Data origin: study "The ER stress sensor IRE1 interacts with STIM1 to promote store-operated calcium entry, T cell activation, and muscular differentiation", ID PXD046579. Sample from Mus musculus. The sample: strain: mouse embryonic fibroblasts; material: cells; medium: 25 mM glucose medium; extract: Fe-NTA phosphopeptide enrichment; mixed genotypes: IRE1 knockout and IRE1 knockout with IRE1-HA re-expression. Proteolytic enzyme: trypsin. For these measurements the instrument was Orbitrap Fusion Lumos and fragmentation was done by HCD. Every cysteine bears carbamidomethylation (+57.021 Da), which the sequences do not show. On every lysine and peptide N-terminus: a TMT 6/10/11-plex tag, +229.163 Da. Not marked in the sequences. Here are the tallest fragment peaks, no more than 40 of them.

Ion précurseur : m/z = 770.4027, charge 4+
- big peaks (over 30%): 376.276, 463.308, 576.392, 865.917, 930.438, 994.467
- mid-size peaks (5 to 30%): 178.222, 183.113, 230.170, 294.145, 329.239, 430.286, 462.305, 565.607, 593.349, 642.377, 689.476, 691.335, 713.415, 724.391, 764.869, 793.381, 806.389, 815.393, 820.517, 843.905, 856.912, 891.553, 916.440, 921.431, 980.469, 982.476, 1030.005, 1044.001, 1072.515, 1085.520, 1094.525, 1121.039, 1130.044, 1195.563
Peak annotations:
tag ion	230.170
b1	329.239
y1	376.276
b2	430.286
y2	463.308
y3	576.392
b3	593.349
y4	689.476
b9++	691.335
b4	724.391
b10++	764.869
b11-H2O++	806.389
b11++	815.393
y5	820.517
b12-H2O++	856.912
b12++	865.917
y6	891.553
b13-H2O++	921.431
b13++	930.438
b6	982.476
b14++	994.467
b15++	1044.001
b16-H2O++	1085.520
b16++	1094.525
b17-H2O++	1121.039
b17++	1130.044
b18++	1195.563
Potential peptides:
1. VTYMEEERNFTTEQVTAMLLSK, 99%
Chemical formula: C129[13C]8H222N30[15N]2O43S2 | Mass error: -0.1 ppm | Matched intensity: 84% | Bond coverage: 18 of 21 | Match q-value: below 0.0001 | Protein's organism: Mus musculus | Order taken from the database: E7-N9